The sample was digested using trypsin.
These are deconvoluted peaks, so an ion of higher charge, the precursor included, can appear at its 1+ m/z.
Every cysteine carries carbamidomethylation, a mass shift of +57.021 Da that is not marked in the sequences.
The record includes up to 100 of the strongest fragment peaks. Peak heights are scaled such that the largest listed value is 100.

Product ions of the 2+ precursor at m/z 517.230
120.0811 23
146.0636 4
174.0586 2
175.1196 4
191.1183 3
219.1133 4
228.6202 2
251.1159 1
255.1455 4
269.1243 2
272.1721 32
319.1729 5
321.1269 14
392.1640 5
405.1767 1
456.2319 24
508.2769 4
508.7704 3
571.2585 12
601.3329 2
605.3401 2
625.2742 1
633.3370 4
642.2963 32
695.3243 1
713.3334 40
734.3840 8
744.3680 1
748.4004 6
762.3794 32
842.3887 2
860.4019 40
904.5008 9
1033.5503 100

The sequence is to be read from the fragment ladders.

The uncharged mass of the precursor at m/z 517.230 (2+) is 1032.445 Da.

With water plus a proton (19.018) as the starting point, the y ladder from the C-terminus reads:
y1 175.1196: +156.1018 = R
y3 319.1729: +144.0533 = possibly G + S
y4 456.2319: +137.0590 = H
y5 571.2585: +115.0266 = D
y6 642.2963: +71.0378 = A
y7 713.3334: +71.0371 = A
y8 860.4019: +147.0685 = F
Interval from the last y ion to the full peptide (MH+): 173.05 = M with the terminal +42.01

The b-ion series, read from the N-terminus, with a start of 1.007 (one proton):
b1 174.0586: +173.0513 = M with the terminal +42.01
b2 321.1269: +147.0683 = F
b3 392.1640: +71.0371 = A

From these steps alone: [Acetyl]-MFAADH<144.0533>R.

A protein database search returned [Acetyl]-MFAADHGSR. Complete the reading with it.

144.0533 Da is GS, whose residues add up to 144.053.
Total: 1032.445 Da calculated, 1032.445 Da from the precursor.

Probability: 99%
Peaks accounted for:
mz,ion
175.1196,y1
319.1729,y3
456.2319,y4
228.6202,y4++
571.2585,y5
642.2963,y6
713.3334,y7
860.4019,y8
174.0586,b1
321.1269,b2
392.1640,b3
625.2742,y6-NH3
695.3243,y7-H2O
842.3887,y8-H2O
146.0636,a1
191.1183,int FA-CO
219.1133,int FA
405.1767,int FAAD
120.0811,F immonium